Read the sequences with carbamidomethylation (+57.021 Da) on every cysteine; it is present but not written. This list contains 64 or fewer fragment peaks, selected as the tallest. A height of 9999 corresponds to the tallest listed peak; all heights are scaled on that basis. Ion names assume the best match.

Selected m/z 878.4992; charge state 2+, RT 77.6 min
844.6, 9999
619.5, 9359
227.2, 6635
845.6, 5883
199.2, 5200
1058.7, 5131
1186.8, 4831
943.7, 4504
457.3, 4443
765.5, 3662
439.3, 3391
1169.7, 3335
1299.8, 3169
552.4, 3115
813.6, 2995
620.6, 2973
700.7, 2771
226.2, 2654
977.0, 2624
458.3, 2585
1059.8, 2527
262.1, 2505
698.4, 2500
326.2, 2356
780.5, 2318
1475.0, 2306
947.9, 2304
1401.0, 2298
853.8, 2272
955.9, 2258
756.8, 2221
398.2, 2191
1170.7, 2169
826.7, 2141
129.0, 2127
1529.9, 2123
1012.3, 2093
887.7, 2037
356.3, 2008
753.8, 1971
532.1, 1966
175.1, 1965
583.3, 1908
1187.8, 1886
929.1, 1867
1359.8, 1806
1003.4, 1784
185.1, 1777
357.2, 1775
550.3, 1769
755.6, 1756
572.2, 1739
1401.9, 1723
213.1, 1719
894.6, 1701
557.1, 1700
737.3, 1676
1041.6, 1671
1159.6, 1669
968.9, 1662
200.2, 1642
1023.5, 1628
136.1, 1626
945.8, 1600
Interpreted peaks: [(262.1, "y2 +DK"), (619.5, "y5 +PFL"), (844.6, "y7 +PK"), (943.7, "y8 +V"), (1058.7, "y9 +D"), (1186.8, "y10 +Q"), (1299.8, "y11 +L"), (1401.0, "y12 +T"), (1529.9, "y13 +E"), (765.5, "y13 2+"), (227.2, "b2 +LL"), (356.3, "b3 +E"), (457.3, "b4 +T"), (698.4, "b6 +LQ"), (813.6, "b7 +D"), (1041.6, "y9-NH3"), (439.3, "b4-H2O"), (552.4, "b5-H2O"), (894.6, "b8-H2O"), (199.2, "a2"), (620.6, "y5 13C"), (845.6, "y7 13C"), (1059.8, "y9 13C"), (1187.8, "y10 13C"), (1401.9, "y12 13C")]
Plausible peptides:
1) LLETLQDVPKPFLDK, secure, 99%
Modified residues: none; Theoretical neutral mass: 1754.9818 Da; Error: +1.1 ppm; Share of listed intensity explained: 55%; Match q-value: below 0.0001; From protein: Arginyl-tRNA synthetase (TGME49_270690, S8GIW4); Species: Toxoplasma gondii; Residues the ladder does not order: P9-K10, P11-L13, D14-K15

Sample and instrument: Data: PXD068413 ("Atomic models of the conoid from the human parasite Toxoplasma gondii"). The sample was prepared from Toxoplasma gondii. Peptides were produced with trypsin as the protease. For these measurements the instrument was Orbitrap Eclipse. Expect fragment mass errors of up to 0.5 m/z.